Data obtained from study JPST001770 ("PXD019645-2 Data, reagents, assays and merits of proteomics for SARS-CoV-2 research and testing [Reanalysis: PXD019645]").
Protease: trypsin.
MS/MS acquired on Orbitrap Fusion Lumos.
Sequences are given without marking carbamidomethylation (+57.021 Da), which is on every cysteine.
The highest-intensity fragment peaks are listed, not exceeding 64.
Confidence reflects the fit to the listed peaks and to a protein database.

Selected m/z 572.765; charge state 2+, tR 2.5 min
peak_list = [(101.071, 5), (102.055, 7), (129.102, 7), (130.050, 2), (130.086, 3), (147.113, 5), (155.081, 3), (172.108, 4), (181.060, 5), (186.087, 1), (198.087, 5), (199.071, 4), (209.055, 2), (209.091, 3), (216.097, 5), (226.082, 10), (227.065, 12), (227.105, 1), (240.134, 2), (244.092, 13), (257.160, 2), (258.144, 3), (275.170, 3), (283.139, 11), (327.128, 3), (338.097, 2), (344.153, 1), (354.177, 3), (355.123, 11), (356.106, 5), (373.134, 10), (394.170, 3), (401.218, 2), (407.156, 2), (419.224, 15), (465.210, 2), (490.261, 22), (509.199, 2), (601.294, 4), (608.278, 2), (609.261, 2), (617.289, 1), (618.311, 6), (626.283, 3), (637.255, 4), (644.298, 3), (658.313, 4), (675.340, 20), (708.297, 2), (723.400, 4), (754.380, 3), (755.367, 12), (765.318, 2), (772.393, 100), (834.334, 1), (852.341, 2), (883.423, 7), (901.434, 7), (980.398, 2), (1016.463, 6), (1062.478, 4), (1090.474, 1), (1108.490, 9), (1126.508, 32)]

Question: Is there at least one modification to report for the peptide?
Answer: No modification to report.

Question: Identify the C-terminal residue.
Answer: Lysine, symbol K.

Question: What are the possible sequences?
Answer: QDEPGQAGSQK
Certainty: 0.99

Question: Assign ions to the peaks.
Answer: 147.11 (y1) | 275.17 (y2) | 419.22 (y4) | 490.26 (y5) | 675.34 (y7) | 772.39 (y8) | 901.43 (y9) | 1016.46 (y10) | 244.09 (b2) | 373.13 (b3) | 129.10 (y1-18) | 130.09 (y1-17) | 257.16 (y2-18) | 258.14 (y2-17) | 601.29 (y6-17) | 658.31 (y7-17) | 754.38 (y8-18) | 755.37 (y8-17) | 883.42 (y9-18) | 226.08 (b2-18) | 227.07 (b2-17) | 355.12 (b3-18) | 356.11 (b3-17) | 509.20 (b5-18) | 637.26 (b6-18) | 708.30 (b7-18) | 765.32 (b8-18) | 852.34 (b9-18) | 980.40 (b10-18) | 101.07 (a1) | 216.10 (a2) | 155.08 (internal PG) | 186.09 (internal GQ) | 283.14 (internal PGQ) | 344.15 (internal QAGS) | 354.18 (internal PGQA) | 102.06 (Imm-E)

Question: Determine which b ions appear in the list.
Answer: b2 and b3.

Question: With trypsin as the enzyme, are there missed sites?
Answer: Count: 0.